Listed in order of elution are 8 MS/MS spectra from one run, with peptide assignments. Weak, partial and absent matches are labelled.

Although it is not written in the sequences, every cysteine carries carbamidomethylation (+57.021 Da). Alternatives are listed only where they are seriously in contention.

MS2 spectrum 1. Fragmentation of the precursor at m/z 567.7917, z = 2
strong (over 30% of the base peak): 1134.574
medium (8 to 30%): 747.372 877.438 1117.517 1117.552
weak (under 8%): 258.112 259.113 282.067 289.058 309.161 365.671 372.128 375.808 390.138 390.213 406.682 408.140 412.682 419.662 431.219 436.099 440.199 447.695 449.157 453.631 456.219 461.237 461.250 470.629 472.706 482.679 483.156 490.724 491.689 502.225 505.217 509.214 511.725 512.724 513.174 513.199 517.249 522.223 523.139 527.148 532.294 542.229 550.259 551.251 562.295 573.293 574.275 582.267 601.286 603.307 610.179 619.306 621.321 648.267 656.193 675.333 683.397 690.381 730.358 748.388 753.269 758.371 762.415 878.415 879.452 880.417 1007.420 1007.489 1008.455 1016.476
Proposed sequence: KEDSLTASQR - 0.90
Identified fragments: 390.213 -> y3 | 461.250 -> y4 | 562.295 -> y5 | 762.415 -> y7 | 877.438 -> y8 | 573.293 -> b5

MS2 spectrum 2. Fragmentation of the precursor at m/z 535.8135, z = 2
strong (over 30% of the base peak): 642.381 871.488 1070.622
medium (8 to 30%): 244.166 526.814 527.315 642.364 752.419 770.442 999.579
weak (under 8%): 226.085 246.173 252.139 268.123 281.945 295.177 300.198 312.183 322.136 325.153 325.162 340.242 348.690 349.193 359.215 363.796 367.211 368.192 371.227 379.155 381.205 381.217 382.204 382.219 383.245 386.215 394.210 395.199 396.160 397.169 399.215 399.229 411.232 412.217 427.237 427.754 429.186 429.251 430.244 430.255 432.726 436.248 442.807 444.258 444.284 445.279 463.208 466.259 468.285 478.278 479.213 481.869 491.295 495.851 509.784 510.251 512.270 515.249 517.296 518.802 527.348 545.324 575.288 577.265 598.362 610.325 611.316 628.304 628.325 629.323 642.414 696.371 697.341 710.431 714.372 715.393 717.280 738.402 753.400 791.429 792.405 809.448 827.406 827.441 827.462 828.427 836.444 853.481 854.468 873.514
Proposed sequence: AKTQPTSLPK - 0.99
Identified fragments: 244.166 -> y2 | 444.284 -> y4 | 545.324 -> y5 | 642.381 -> y6 | 770.442 -> y7 | 871.488 -> y8 | 436.248 -> y8++ | 999.579 -> y9 | 429.251 -> b4 | 714.372 -> b7 | 827.462 -> b8 | 527.315 -> y5-H2O | 853.481 -> y8-H2O | 854.468 -> y8-NH3 | 427.237 -> y8-H2O++ | 491.295 -> y9-H2O++ | 411.232 -> b4-H2O | 412.217 -> b4-NH3 | 610.325 -> b6-NH3 | 696.371 -> b7-H2O | 348.690 -> b7-H2O++ | 809.448 -> b8-H2O | 526.814 -> precursor-H2O++ | 1070.622 -> precursor

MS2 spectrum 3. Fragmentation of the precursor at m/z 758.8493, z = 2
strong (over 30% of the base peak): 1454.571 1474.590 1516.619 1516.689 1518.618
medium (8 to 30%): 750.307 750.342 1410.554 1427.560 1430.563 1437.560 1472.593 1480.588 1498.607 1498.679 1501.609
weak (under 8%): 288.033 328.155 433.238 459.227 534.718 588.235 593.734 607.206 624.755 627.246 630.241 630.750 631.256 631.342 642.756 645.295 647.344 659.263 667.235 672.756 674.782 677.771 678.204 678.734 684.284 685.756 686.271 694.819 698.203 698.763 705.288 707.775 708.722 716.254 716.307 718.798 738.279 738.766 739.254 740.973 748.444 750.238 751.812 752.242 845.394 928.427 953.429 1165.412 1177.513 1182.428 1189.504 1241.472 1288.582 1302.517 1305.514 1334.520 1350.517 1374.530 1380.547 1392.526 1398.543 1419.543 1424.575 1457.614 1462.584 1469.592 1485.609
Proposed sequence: EVVCTHCPTGTAGK - 0.90
Identified fragments: 433.238 -> y5 | 631.342 -> y7 | 928.427 -> y9 | 1189.504 -> y11 | 1288.582 -> y12 | 750.342 -> precursor-NH3++ | 1516.689 -> precursor

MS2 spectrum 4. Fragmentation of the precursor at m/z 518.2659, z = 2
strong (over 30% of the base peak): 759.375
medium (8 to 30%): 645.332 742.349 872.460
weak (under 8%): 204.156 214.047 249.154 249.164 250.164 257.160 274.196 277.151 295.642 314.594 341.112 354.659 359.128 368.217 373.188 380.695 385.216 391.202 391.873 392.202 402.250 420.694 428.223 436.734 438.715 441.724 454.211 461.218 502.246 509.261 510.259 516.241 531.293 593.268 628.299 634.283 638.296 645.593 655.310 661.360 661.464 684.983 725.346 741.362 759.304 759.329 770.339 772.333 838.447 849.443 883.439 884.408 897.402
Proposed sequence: YLQNDNLR - 0.60; else YLNQDNLR - 0.15
Identified fragments (first sequence): 402.250 -> y3 | 759.375 -> y6 | 872.460 -> y7 | 436.734 -> y7++ | 277.151 -> b2 | 634.283 -> b5 | 385.216 -> y3-NH3 | 741.362 -> y6-H2O | 742.349 -> y6-NH3 | 428.223 -> y7-NH3++ | 249.164 -> a2 | 509.261 -> precursor-H2O++

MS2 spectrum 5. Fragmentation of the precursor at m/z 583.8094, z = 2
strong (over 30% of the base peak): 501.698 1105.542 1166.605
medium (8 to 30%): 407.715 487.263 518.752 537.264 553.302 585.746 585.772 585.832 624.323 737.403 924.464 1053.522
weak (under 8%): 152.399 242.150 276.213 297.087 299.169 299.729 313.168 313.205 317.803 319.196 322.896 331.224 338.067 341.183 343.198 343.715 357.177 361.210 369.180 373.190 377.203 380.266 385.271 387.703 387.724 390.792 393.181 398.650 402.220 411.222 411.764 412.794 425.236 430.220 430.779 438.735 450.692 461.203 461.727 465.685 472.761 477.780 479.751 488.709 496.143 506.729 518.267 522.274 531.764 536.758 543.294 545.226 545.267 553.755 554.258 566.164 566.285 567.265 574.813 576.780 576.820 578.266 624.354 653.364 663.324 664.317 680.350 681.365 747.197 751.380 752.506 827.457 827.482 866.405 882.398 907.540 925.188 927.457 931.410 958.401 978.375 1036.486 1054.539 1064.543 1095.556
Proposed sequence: IQGMLHPNTR - 0.99
Identified fragments: 487.263 -> y4 | 624.323 -> y5 | 737.403 -> y6 | 1053.522 -> y9 | 242.150 -> b2 | 299.169 -> b3 | 430.220 -> b4 | 543.294 -> b5 | 680.350 -> b6 | 373.190 -> y3-NH3 | 1036.486 -> y9-NH3 | 518.267 -> y9-H2O++ | 518.752 -> y9-NH3++ | 663.324 -> b6-NH3 | 574.813 -> precursor-H2O++ | 1166.605 -> precursor

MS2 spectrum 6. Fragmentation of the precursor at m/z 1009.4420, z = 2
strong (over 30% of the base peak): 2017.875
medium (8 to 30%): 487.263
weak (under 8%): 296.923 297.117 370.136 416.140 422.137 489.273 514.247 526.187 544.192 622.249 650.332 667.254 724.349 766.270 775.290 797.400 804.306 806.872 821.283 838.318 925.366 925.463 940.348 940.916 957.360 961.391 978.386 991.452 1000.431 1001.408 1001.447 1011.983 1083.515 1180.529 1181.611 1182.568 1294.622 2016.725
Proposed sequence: SGSSSSSSGNPASQFYPQSR - 0.90
Identified fragments: 487.263 -> y4 | 650.332 -> y5 | 797.400 -> y6 | 925.463 -> y7 | 1083.515 -> y9 | 1294.622 -> y11 | 806.872 -> y15++ | 667.254 -> b8 | 838.318 -> b10

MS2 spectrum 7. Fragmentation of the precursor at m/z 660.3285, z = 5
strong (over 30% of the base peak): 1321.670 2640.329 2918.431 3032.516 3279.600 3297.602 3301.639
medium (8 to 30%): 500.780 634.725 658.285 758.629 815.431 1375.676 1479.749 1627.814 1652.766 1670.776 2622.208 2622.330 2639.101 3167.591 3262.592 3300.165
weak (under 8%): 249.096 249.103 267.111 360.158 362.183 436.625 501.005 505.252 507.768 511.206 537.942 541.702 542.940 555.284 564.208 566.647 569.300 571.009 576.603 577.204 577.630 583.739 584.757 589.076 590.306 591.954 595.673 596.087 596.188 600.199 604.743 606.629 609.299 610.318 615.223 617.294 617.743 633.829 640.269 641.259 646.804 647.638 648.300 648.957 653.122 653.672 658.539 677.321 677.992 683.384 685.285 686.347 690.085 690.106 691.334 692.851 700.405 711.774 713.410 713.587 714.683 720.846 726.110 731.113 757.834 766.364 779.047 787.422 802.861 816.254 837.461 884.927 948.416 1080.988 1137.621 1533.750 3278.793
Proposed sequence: EHIYDLRSLENYHFVDEHGKDQGINIR - 0.90
Identified fragments: 700.405 -> y6 | 815.431 -> y7 | 500.780 -> y9++ | 1137.621 -> y10 | 569.300 -> y10++ | 633.829 -> y11++ | 691.334 -> y12++ | 1627.814 -> y14 | 2640.329 -> y22 | 2918.431 -> y24 | 267.111 -> b2 | 658.285 -> b5 | 1533.750 -> b12 | 1670.776 -> b13 | 606.629 -> b14+++ | 677.992 -> b16+++ | 1080.988 -> b17++ | 683.384 -> y6-NH3 | 2622.330 -> y22-H2O | 249.096 -> b2-H2O | 362.183 -> b3-H2O | 640.269 -> b5-H2O | 555.284 -> b9-H2O++ | 677.321 -> b11-NH3++ | 1652.766 -> b13-H2O | 3297.602 -> precursor

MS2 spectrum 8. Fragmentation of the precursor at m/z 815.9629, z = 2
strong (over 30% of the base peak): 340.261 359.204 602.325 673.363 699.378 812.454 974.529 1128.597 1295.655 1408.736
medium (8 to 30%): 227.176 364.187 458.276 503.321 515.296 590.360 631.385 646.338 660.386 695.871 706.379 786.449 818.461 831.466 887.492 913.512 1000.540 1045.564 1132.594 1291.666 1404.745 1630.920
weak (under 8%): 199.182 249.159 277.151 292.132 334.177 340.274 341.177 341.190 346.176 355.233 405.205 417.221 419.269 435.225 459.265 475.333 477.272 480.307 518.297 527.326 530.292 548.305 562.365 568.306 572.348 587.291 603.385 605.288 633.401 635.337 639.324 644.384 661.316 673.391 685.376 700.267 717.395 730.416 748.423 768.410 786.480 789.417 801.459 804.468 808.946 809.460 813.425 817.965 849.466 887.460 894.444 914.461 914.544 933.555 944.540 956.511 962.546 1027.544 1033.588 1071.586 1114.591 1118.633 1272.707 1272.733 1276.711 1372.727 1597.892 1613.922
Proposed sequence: LLIYGASNRGSGVPAR - 0.90
Identified fragments: 913.512 -> y9 | 1000.540 -> y10 | 1071.586 -> y11 | 1128.597 -> y12 | 1291.666 -> y13 | 646.338 -> y13++ | 1404.745 -> y14 | 227.176 -> b2 | 340.261 -> b3 | 503.321 -> b4 | 631.385 -> b6 | 1045.564 -> b10 | 1132.594 -> b11 | 1114.591 -> b11-H2O | 199.182 -> a2 | 475.333 -> a4 | 1630.920 -> precursor | 292.132 -> internal YGA | 334.177 -> internal IYG

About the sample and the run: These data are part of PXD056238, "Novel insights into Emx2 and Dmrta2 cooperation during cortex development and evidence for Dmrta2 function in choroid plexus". The analysed material came from Mus musculus. Protease used: trypsin. Mass spectrometer used: timsTOF Pro.